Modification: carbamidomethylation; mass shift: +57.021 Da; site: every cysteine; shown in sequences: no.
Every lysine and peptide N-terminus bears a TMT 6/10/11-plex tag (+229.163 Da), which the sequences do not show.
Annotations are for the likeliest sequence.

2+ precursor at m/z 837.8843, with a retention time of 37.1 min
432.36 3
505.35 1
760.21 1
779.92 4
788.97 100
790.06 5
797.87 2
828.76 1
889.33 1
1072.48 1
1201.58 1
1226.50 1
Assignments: y2 (505.35); b2 (432.36); b6 (889.33); b9-H3PO4 (1072.48); b10-H3PO4 (1201.58); prec-H3PO4++ (788.97)
First choice: SDQAEEGGS[Phospho]EK (prob. 0.99)
Molecular formula: C59[13C]8H110N15[15N]2O30P
Monoisotopic mass: 1673.7551 Da
Precursor mass error: -0.6 ppm
Explained intensity: 88%
Cleavages seen: 3 of 10
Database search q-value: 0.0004
Protein match: Neurofilament medium polypeptide (Nefm, P08553)
Position in protein: 537-547
Protein's organism: Mus musculus
Neutral mass: 1673.754 Da

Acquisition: Species sampled: Mus musculus. Sample conditions: material: striatum; treatment: L-DOPA; extract: phosphopeptide enrichment (Fe-NTA). Proteins were subjected to digestion with trypsin. Instrument used: Orbitrap Fusion. Fragmentation used: CID. Fragment m/z values are accurate only to about 0.5.